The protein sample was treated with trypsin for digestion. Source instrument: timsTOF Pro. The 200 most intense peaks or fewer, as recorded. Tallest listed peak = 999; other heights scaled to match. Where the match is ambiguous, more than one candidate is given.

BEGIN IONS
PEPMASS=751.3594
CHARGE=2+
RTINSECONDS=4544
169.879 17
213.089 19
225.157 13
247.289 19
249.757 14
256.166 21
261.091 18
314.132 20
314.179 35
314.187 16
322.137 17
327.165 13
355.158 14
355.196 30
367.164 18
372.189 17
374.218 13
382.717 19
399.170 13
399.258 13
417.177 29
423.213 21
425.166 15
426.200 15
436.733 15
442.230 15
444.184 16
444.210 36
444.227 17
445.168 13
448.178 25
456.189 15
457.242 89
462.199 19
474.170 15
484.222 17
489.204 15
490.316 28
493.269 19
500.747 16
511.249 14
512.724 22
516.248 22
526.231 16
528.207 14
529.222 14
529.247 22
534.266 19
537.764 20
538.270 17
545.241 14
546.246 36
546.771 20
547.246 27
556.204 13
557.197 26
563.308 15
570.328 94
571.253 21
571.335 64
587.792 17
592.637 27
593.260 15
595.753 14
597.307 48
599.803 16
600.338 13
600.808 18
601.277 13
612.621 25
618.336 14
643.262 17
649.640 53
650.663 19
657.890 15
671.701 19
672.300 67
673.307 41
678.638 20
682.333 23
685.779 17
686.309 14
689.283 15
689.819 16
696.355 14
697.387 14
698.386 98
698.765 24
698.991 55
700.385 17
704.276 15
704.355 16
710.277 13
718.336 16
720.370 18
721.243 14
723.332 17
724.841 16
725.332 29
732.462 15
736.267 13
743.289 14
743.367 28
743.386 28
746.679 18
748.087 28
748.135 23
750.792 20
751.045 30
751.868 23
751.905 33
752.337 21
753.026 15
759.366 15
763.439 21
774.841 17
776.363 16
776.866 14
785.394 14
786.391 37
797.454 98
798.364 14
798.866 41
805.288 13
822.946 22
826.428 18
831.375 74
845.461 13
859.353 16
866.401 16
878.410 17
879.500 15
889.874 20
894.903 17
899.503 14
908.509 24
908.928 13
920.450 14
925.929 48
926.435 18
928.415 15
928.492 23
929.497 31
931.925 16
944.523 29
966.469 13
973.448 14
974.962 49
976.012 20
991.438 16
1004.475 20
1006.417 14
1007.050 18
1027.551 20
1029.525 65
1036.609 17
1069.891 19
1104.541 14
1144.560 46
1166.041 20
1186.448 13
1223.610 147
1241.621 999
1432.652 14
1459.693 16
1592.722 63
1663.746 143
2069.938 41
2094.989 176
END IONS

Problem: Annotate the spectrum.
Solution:
y3 +FYK: 457.242
y4 +I: 570.328
y5 +Q: 698.386
y6 +V: 797.454
y7 +M: 928.492
y9 +DT: 1144.560
y10 +P: 1241.621
b2 +ME: 261.091
y10-H2O: 1223.610
b5-H2O: 556.204
PD internal: 213.089
PDT internal: 314.132
PDTMVQ internal: 672.300
y4 M+1: 571.335
PDTMVQ internal M+1: 673.307

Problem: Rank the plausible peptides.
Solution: MEPDTMVQIFYK
How sure: 99%

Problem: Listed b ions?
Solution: b2.

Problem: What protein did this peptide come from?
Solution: Deleted in malignant brain tumors 1 protein-like isoform X1 (LOC113113709, A0A6P6QR75, Carassius auratus), residues 680 to 691; number of other genes with the same peptide: 26.